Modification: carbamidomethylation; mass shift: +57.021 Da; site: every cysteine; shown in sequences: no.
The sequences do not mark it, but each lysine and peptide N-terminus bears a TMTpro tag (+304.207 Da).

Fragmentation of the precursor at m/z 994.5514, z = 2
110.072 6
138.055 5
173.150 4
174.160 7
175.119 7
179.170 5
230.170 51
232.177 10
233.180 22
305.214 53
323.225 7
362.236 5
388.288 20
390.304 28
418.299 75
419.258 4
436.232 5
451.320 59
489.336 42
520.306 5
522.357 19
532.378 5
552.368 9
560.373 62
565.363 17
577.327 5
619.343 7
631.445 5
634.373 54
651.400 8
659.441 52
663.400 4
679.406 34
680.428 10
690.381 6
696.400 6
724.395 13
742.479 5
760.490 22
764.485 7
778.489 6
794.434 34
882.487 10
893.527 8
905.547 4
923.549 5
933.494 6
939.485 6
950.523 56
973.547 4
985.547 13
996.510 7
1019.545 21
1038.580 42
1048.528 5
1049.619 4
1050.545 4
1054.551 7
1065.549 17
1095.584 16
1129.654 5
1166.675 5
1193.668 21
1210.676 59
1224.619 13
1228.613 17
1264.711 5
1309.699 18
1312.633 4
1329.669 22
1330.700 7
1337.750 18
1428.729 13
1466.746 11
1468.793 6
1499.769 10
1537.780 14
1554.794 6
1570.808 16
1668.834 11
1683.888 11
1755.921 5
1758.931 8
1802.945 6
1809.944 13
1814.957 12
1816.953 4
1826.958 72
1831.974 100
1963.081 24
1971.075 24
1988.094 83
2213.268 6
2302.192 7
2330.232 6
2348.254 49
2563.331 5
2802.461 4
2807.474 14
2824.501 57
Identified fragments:
precursor 1988.094
y1 451.320
y3-NH3 634.373
cleaved tag 305.214
y9 1193.668
y2 522.357
b10 1095.584
b14 1537.780
b5 724.395
b11 1224.619
precursor-H2O++ 985.547
b13 1466.746
y5 893.527
y3 651.400
b9 996.510
y4 764.485
b8 939.485
y12 1468.793
a5 696.400
y10 1264.711
b1 362.236
b3 520.306
b4 577.327
y7 1049.619
b2 419.258
Match: GGTGFAGSGVELEAK, probability 0.99
PTMs: only the fixed ones; Theoretical neutral mass: 1987.0872 Da; Mass error: +0.6 ppm; Bond coverage: 13 of 14; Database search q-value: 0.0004; Protein match: Nitric oxide synthase-interacting protein (NOSIP, A0A9F5IQT5); Location: 269-283; Taxon: Python bivittatus; Measured neutral mass: 1987.088 Da; Order not shown by the fragments: G7-S8

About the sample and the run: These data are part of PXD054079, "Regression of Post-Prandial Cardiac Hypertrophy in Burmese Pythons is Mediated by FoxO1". In terms of species, the sample is from Python bivittatus. Sample details: material: heart ventricle tissue; mixed: pooled feeding timepoints (TMT multiplex). Proteolytic enzyme: trypsin. Spectra from Q Exactive HF-X. Charge deconvolution was applied to those fragments whose charge was readable.